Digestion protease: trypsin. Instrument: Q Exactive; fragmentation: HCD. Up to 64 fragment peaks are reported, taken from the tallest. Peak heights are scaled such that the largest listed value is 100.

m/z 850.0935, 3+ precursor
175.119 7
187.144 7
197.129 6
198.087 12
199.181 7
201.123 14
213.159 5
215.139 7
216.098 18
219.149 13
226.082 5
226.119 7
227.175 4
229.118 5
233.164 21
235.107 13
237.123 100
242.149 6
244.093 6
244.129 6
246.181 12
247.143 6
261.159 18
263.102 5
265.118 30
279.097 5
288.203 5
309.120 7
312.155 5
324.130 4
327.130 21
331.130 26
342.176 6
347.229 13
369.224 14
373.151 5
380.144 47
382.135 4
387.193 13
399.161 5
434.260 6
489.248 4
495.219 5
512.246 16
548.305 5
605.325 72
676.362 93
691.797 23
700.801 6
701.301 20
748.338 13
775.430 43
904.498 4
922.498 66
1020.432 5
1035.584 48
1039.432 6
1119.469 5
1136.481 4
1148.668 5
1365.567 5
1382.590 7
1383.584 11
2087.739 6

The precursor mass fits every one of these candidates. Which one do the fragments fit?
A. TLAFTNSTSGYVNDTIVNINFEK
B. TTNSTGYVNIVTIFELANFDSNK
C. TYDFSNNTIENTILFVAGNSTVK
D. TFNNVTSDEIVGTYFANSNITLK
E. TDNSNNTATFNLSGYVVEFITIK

C

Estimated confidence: confident
Assignments:
  187.144 internal-TI-28
  197.129 internal-TI-18
  198.087 internal-NT-18
  199.181 internal-IL-28
  201.123 internal-TV
  215.139 internal-TI
  216.098 internal-NT
  219.149 internal-FV-28
  226.082 internal-EN-18
  227.175 internal-IL
  233.164 internal-LF-28
  235.107 internal-FS
  237.123 a2
  244.093 internal-EN
  246.181 y2
  247.143 internal-FV
  261.159 internal-LF
  263.102 internal-DF
  265.118 b2
  279.097 internal-YD
  342.176 internal-VAGN
  347.229 y3
  380.144 b3
  434.260 y4
  548.305 y5
  605.325 y6
  676.362 y7
  775.430 y8
  922.498 y9
  1035.584 y10
  1039.432 b9-17
  1148.668 y11
  1382.590 b12-18